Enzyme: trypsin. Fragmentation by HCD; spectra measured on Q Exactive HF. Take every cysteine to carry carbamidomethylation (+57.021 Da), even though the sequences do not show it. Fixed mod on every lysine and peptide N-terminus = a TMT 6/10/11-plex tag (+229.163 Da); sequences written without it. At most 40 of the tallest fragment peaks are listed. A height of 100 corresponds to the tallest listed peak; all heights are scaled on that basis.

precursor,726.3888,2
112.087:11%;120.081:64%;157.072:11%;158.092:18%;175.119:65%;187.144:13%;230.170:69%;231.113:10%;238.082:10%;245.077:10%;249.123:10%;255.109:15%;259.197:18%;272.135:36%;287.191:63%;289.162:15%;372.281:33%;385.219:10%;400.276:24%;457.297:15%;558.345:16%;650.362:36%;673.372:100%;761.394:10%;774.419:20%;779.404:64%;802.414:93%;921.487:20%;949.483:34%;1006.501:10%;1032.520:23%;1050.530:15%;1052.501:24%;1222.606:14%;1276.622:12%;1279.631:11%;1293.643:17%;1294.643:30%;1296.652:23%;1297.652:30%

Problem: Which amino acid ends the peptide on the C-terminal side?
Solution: Arginine, symbol R.

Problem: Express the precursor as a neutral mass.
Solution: 1450.763 Da = 2 × (m/z − 1.00728).

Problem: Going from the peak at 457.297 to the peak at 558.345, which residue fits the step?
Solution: Here the gap is 101.048, a match for threonine (T) with its residue mass of 101.048.

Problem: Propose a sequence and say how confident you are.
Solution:
#1 GIGTDEFTLNR	99%

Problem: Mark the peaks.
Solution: 175.119 = y1 +R | 289.162 = y2 +N | 650.362 = y5 +FTL | 779.404 = y6 +E | 1052.501 = y9 +GTD | 287.191 = b1 +G | 400.276 = b2 +I | 457.297 = b3 +G | 558.345 = b4 +T | 673.372 = b5 +D | 802.414 = b6 +E | 949.483 = b7 +F | 1050.530 = b8 +T | 158.092 = y1-NH3 | 272.135 = y2-NH3 | 385.219 = y3-NH3 | 761.394 = y6-H2O | 1032.520 = b8-H2O | 259.197 = a1 | 372.281 = a2 | 774.419 = a6 | 921.487 = a7 | 231.113 = internal FT-H2O | 245.077 = internal DE | 249.123 = internal FT | 112.087 = R-NH3 immonium | 120.081 = F immonium | 230.170 = intact tag

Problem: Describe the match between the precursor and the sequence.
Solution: That is an error of +0.8 ppm, since the calculated m/z is 726.3882.

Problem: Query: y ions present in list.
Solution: y1, y2, y5, y6 and y9.